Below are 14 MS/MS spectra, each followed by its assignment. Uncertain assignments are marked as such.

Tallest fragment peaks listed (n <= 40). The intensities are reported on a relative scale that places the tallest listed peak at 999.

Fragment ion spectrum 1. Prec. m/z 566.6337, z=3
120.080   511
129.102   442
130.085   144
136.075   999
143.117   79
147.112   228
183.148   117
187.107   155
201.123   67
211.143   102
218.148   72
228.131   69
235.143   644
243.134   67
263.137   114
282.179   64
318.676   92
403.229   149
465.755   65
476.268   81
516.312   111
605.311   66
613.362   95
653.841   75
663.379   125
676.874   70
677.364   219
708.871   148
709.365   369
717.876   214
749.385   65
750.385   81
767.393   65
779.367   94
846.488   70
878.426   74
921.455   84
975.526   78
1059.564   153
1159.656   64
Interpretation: YVQM[Oxidation]ALEKLESIEK via the M+1 peak
P(correct): 0.50
Runners-up: YVQM[Oxidation]ALEKLESLEK via the M+1 peak (confidence 0.50)
The I/L forms fit the peaks equally well.
Marked peaks for the leading candidate: y1-H2O 129.102, y1-NH3 130.085, imm. Y 136.075, y1 147.112, SI internal 201.123, VQ internal 228.131, a2 235.143, LE internal 243.134, b2 263.137, y4 476.268, y5 605.311, y11^2 653.841, y12-H2O^2 708.871, y12-NH3^2 709.365, y12^2 717.876, y7 846.488, y8 975.526, y10 1159.656

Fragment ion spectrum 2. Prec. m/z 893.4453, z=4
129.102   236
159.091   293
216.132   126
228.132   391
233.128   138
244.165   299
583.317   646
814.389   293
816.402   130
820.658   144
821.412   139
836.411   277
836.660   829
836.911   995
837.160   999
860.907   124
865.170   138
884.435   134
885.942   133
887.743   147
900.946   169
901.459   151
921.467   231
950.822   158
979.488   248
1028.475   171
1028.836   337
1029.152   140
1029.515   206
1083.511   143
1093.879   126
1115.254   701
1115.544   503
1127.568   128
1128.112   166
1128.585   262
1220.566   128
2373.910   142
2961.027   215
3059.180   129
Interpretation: INPYM[Oxidation]SSPC[Carbamidomethyl]HIEVILAEKEDVVSKPTDDAAPK via the M+1 peak
P(correct): 0.50
Runners-up: something unlisted (confidence 0.50)
Marked peaks: y1-H2O 129.102, b2 228.132, y2 244.165, y8 814.389, y30^4 836.411, y30^4 iso1 836.660, y30^4 iso2 836.911, y30^4 iso3 837.160, b15^2 885.942, y10 1029.515, y11 1128.585

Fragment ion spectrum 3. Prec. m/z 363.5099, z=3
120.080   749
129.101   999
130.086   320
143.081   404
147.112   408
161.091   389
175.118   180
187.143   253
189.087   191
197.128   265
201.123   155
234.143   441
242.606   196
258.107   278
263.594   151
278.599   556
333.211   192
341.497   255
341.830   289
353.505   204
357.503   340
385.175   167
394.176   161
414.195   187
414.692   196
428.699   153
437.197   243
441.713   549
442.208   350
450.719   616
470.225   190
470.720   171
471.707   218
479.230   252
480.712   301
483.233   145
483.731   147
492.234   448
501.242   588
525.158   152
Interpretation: STLTDSLVSK, carrying a calcium ion in place of two protons (+37.947 Da) at an undetermined site
P(correct): 0.90
Marked peaks: y1-H2O 129.101, y1-NH3 130.086, y1 147.112, a2 161.091, b2 189.087, SL internal 201.123, y2 234.143, y3 333.211, parent-H2O^3 357.503, y7-H2O^2 385.175, y7^2 394.176, y8-H2O^2 441.713, y8-NH3^2 442.208, y8^2 450.719, y9-H2O^2 492.234, y9^2 501.242

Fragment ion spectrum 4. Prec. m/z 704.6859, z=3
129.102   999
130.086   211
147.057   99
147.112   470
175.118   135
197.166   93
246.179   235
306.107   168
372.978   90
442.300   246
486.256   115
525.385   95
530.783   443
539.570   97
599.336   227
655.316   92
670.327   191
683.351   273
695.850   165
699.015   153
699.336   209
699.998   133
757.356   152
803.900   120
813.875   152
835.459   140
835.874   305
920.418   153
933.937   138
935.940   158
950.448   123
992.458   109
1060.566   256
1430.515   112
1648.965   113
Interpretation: KLEDIC[Propionamide]PSTHNM[Oxidation]DVPVVK
P(correct): 0.40
Runners-up: something unlisted (confidence 0.60)
Marked peaks: y1-H2O 129.102, y1-NH3 130.086, y1 147.112, y2 246.179, y4 442.300, b4 486.256, b5 599.336, b11^2 655.316, y12^2 670.327, parent-CH4SO^3 683.351, parent-NH3^3 699.015, y13^2 757.356, b14^2 835.874, b16^2 933.937, y16^2 935.940

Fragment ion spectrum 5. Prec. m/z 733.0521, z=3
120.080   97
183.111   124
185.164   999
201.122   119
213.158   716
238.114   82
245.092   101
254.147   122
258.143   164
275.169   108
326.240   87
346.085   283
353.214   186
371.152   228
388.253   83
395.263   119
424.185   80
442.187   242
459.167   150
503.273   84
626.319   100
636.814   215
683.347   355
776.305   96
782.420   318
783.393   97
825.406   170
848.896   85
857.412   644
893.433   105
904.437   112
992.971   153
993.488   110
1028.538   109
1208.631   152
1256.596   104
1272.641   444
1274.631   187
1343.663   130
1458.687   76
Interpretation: VIISAPSADAPMYVVGVNHEK
P(correct): 0.50
Runners-up: VIISAPSADAPM[Oxidation]FVVGVNHEK (confidence 0.35); something unlisted (confidence 0.15)
Marked peaks for the leading candidate: IS-H2O internal 183.111, a2 185.164, IS internal 201.122, b2 213.158, y2-H2O 258.143, b3 326.240, PSAD internal 371.152, b4-H2O 395.263, PSADA internal 442.187, y5 626.319, y11^2 636.814, y6 683.347, y7 782.420, y16-NH3^2 848.896, y16^2 857.412, y19^2 992.971, y11 1272.641, y12 1343.663, y13 1458.687

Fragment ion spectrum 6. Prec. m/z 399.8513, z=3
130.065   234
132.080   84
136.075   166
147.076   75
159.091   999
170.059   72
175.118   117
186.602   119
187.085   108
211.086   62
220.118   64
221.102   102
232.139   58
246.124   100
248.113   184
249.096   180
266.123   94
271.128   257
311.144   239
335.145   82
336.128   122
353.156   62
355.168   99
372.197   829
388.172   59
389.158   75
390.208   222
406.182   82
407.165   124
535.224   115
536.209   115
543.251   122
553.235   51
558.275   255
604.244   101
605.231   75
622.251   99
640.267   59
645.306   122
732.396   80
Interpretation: QHSAESWGT[Dehydrated]GR
P(correct): 0.85
Runners-up: something unlisted (confidence 0.15)
Marked peaks: imm. W 159.091, y1 175.118, y4^2 186.602, y2 232.139, b2-H2O 248.113, b2-NH3 249.096, b2 266.123, y5-NH3^2 271.128, b3-H2O 335.145, b3-NH3 336.128, b3 353.156, y4-NH3 355.168, y4 372.197, b4-H2O 406.182, b4-NH3 407.165, b5-H2O 535.224, b5-NH3 536.209, b5 553.235, y5 558.275, b6-H2O 622.251, b6 640.267, y6 645.306

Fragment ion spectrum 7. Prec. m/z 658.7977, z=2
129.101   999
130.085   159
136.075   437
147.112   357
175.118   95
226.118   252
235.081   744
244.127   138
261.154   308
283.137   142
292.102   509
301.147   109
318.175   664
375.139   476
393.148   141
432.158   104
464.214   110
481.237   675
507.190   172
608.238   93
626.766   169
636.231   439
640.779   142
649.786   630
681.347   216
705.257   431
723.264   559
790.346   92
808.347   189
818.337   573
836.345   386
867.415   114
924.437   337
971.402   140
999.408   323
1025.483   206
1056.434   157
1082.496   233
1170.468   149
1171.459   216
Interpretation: HN[Ammonia-loss]GTGGESIYGNK
P(correct): 0.75
Runners-up: something unlisted (confidence 0.25)
Marked peaks: y1-H2O 129.101, y1-NH3 130.085, imm. Y 136.075, y1 147.112, b2 235.081, y2-NH3 244.127, y2 261.154, b3 292.102, y3-NH3 301.147, y3 318.175, b4-H2O 375.139, b4 393.148, b5-H2O 432.158, y4-NH3 464.214, y4 481.237, b6 507.190, a7 608.238, b7 636.231, parent-H2O^2 649.786, y6 681.347, b8-H2O 705.257, b8 723.264, a9 808.347, b9-H2O 818.337, b9 836.345, y8 867.415, y9 924.437, b10 999.408, y10 1025.483, b11 1056.434, y11 1082.496, b12 1170.468

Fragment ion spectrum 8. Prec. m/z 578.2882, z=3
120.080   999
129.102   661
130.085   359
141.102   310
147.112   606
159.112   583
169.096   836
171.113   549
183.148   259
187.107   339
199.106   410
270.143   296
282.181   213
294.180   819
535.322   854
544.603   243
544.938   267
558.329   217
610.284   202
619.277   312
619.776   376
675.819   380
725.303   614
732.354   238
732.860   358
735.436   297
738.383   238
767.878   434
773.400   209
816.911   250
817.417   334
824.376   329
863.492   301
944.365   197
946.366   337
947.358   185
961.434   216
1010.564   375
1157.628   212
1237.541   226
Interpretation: TPALIFEHVN[Deamidated]NSDFK
P(correct): 0.95
Runners-up: TPALIFEHVNN[Deamidated]SDFK (confidence 0.05)
These differ only in where the modification sits.
Marked peaks for the leading candidate: imm. F 120.080, y1-H2O 129.102, y1-NH3 130.085, PA-CO internal 141.102, y1 147.112, PA internal 169.096, a2 171.113, b2 199.106, b3 270.143, PAL internal 282.181, y2 294.180, y14^3 544.603, y14^3 iso1 544.938, y5 610.284, y10^2 619.277, y10^2 iso1 619.776, y11^2 675.819, y6 725.303, y12^2 732.354, y12^2 iso1 732.860, y13^2 767.878, y7 824.376, y8 961.434, y10 1237.541

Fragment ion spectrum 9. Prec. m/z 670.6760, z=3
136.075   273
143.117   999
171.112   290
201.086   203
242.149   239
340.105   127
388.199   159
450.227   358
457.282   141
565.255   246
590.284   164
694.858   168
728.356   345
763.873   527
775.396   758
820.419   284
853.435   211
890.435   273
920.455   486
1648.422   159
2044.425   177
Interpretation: GIAELAIYPAVDPLDSTSR + a sodium ion in place of a proton (+21.982 Da) (site open)
P(correct): 0.90
Marked peaks: imm. Y 136.075, a2 143.117, b2 171.112, AE internal 201.086, b3 242.149, y7^2 388.199, y4 450.227, y5 565.255, y11^2 590.284, y13^2 728.356, y14^2 763.873, y7 775.396, y15^2 820.419, y17^2 920.455

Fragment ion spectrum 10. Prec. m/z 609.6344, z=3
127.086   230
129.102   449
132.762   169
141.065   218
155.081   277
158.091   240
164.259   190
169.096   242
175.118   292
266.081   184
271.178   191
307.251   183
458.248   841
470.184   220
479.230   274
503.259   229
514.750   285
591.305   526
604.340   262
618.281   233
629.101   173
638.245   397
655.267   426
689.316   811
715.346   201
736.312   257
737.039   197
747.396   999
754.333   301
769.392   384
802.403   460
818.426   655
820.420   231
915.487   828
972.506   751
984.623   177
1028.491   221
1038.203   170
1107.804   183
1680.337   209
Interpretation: N[Deamidated]GPEAANVTGPAGVNVSGSK
P(correct): 0.80
Runners-up: something unlisted (confidence 0.20)
Marked peaks: GP-CO internal 127.086, y1-H2O 129.102, GP internal 155.081, PA internal 169.096, y10^2 458.248, b5 470.184, y6 591.305, b7-NH3 638.245, b7 655.267, b8-H2O 736.312, y8 747.396, b8 754.333, y9 818.426, y10 915.487, y11 972.506

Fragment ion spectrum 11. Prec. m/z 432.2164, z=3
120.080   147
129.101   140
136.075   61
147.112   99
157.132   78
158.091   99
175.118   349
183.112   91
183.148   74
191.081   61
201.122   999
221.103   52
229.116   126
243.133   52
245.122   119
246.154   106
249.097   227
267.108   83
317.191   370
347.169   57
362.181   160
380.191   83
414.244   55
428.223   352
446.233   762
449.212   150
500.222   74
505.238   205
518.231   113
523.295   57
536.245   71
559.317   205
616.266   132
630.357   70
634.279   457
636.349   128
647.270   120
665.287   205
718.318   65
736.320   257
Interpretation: EHLSS[Dehydrated]EALEAAR
P(correct): 0.50
Runners-up: EHLS[Dehydrated]SEALEAAR (confidence 0.30); EHLSSE[Dehydrated]ALEAAR (confidence 0.05)
These differ only in where the modification sits.
Marked peaks for the leading candidate: y1-NH3 158.091, y1 175.118, LS-H2O internal 183.112, LS internal 201.122, LE internal 243.133, y2 246.154, b2-H2O 249.097, b2 267.108, y3 317.191, b3-H2O 362.181, b3 380.191, y4-H2O 428.223, y4 446.233, b4-H2O 449.212, b5-H2O 518.231, b5 536.245, y5 559.317, y6 630.357, b6-H2O 647.270, b6 665.287, b7-H2O 718.318, b7 736.320

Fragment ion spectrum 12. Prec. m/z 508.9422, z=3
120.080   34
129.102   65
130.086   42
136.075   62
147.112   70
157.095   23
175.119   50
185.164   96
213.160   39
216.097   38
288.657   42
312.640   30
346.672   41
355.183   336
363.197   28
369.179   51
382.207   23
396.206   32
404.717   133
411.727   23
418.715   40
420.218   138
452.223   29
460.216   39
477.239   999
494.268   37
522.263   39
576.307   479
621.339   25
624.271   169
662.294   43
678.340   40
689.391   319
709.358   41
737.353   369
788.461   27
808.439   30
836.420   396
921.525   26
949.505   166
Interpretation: SQVHD[Carbamidomethyl]IVLVGGSTR
P(correct): 0.70
Runners-up: SQVH[Carbamidomethyl]DIVLVGGSTR (confidence 0.05); something unlisted (confidence 0.25)
These differ only in where the modification sits.
Marked peaks for the leading candidate: VG-CO internal 129.102, VG internal 157.095, y1 175.119, IV-CO internal 185.164, IV internal 213.160, b2 216.097, y6^2 288.657, b5^2 312.640, y3 363.197, b6^2 369.179, b7^2 418.715, y4 420.218, b4 452.223, y5-NH3 460.216, y5 477.239, VHD[Carbamidomethyl]I internal 522.263, y6 576.307, b5 624.271, y7 689.391, a6 709.358, b6 737.353, y8 788.461, b7 836.420, b8 949.505

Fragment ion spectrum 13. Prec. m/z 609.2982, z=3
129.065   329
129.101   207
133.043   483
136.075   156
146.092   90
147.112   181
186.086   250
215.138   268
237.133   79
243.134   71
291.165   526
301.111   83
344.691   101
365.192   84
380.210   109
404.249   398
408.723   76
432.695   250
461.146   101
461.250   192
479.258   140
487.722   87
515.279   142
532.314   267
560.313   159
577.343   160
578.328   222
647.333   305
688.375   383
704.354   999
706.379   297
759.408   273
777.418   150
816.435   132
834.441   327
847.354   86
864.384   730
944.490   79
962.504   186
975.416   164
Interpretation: EIVHVQAGQC[Carbamidomethyl]GN[Deamidated]QIGSK
P(correct): 0.95
Marked peaks: AG internal 129.065, y1-H2O 129.101, imm. C(cam) 133.043, y1 147.112, GQ internal 186.086, a2 215.138, VH internal 237.133, b2 243.134, y3 291.165, GN[Deamidated]Q internal 301.111, b6-H2O^2 344.691, HVQ internal 365.192, b7-H2O^2 380.210, y4 404.249, b8-H2O^2 408.723, y8^2 432.695, QC[Carbamidomethyl]GN[Deamidated] internal 461.146, b4-H2O 461.250, b4 479.258, y9-H2O^2 487.722, y5-NH3 515.279, b5-H2O 560.313, b5 578.328, y6 647.333, b6-H2O 688.375, y7 704.354, b6 706.379, b7-H2O 759.408, b7 777.418, b8-H2O 816.435, b8 834.441, y8-NH3 847.354, y8 864.384, b9-H2O 944.490, b9 962.504, y9-NH3 975.416

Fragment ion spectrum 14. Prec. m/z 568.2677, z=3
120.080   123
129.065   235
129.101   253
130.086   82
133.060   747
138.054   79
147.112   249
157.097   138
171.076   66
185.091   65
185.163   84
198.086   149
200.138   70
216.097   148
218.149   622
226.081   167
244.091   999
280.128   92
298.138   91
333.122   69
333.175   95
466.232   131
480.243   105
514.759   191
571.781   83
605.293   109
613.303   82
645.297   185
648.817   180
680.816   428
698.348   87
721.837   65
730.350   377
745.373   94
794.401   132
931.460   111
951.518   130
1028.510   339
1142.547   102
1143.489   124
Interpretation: N[Deamidated]QVAM[Oxidation]NPHNTVFDAK
P(correct): 0.85
Runners-up: NQ[Deamidated]VAM[Oxidation]NPHNTVFDAK (confidence 0.10)
These differ only in where the modification sits.
Marked peaks for the leading candidate: imm. F 120.080, y1-H2O 129.101, y1-NH3 130.086, y1 147.112, y2-H2O 200.138, a2 216.097, y2 218.149, b2-H2O 226.081, b2 244.091, AM[Oxidation]N internal 333.122, y3 333.175, y8^2 466.232, y4 480.243, y9^2 514.759, y10^2 571.781, y11^2 645.297, y12-CH4SO^2 648.817, y12^2 680.816, y13-CH4SO^2 698.348, y13-NH3^2 721.837, y13^2 730.350, y7 794.401, y8 931.460, y9 1028.510, y10 1142.547

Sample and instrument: Species sampled: Caenorhabditis elegans. Experimental condition: material: embryos; treatment: heat stress (26 °C); extract: GFP-Trap immunoprecipitation. Digestion protease: trypsin. Instrument: Orbitrap Exploris 480, HCD.